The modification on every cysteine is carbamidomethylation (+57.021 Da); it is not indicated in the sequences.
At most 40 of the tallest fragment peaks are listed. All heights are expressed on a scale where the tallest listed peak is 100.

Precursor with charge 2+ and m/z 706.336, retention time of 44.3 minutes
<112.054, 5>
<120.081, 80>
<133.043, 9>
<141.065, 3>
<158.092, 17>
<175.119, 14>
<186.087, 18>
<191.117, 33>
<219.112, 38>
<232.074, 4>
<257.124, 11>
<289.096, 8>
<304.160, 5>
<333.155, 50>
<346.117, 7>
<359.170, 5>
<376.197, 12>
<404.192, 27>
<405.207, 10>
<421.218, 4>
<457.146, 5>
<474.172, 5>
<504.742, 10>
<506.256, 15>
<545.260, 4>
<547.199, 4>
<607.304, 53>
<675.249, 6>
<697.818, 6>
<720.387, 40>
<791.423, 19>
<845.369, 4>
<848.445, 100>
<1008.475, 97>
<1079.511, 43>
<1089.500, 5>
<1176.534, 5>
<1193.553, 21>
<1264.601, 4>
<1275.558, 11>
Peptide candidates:
- FANACGAITTTER 99%
Elemental formula: C58H94N18O21S; Calculated mass: 1410.6562 Da; Intensity explained: 94%; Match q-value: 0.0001; Observed mass: 1410.657 Da; Residues whose order the peaks leave open: none
Explained peaks:
<112.054, 5> [?]
<120.081, 80> [immonium F]
<133.043, 9> [immonium C(cam)]
<141.065, 3> [?]
<158.092, 17> [y1-NH3]
<175.119, 14> [y1]
<186.087, 18> [AN internal]
<191.117, 33> [a2]
<219.112, 38> [b2]
<232.074, 4> [AC internal]
<257.124, 11> [ANA internal]
<289.096, 8> [ACG internal]
<304.160, 5> [y2]
<333.155, 50> [b3]
<346.117, 7> [NAC internal]
<359.170, 5> [?]
<376.197, 12> [a4]
<404.192, 27> [b4]
<405.207, 10> [y3]
<421.218, 4> [?]
<457.146, 5> [?]
<474.172, 5> [?]
<504.742, 10> [y9²⁺]
<506.256, 15> [y4]
<545.260, 4> [?]
<547.199, 4> [b5-NH3]
<607.304, 53> [y5]
<675.249, 6> [b7-NH3]
<697.818, 6> [prec-NH3²⁺]
<720.387, 40> [y6]
<791.423, 19> [y7]
<845.369, 4> [?]
<848.445, 100> [y8]
<1008.475, 97> [y9]
<1079.511, 43> [y10]
<1089.500, 5> [?]
<1176.534, 5> [y11-NH3]
<1193.553, 21> [y11]
<1264.601, 4> [y12]
<1275.558, 11> [?]

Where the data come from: The sample was sourced from Marchantia polymorpha. The sample: run type: fraction series; material: thallus with rhizoids; pooled conditions: Tak-1, Tak-2, Mpfer-1, Mpmri-1; extract: strong cation exchange fractionation; fraction: SCX fraction 5. The protein sample was treated with trypsin for digestion. Recorded with HCD fragmentation (instrument: Q Exactive Plus).